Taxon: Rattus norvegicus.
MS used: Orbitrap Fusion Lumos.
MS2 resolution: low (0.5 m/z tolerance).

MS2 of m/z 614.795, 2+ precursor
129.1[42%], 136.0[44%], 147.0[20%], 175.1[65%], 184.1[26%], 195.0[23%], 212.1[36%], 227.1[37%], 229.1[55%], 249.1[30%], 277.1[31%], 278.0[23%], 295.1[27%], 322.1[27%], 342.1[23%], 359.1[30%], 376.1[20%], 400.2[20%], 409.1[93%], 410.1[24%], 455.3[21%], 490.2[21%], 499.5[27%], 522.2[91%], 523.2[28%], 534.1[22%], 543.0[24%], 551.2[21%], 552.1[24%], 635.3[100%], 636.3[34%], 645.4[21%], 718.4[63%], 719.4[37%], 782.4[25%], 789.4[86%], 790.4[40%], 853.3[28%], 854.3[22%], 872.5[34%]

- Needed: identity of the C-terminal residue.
  R (arginine).

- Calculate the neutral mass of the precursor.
  From (m/z − 1.00728) × 2 we get 1227.575 Da.

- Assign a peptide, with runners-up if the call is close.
  * NNM[Oxidation]AM[Oxidation]LLSFR - 99%

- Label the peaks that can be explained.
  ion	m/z
y1	175.1
y2	322.1
y3	409.1
y4	522.2
y5	635.3
y6	782.4
y7	853.3
b2	229.1
b3	376.1
b2-NH3	212.1
b3-NH3	359.1
y3 13C	410.1
y4 13C	523.2
y5 13C	636.3

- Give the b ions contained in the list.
  b2 and b3.

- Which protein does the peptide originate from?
  Inactive phospholipase C-like protein 1 (Plcl1, Q62688), residues 461 to 470.

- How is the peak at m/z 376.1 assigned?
  The peak at m/z 376.1 is the ion b3, which here means the first 3 residues (NNM), charge 1+.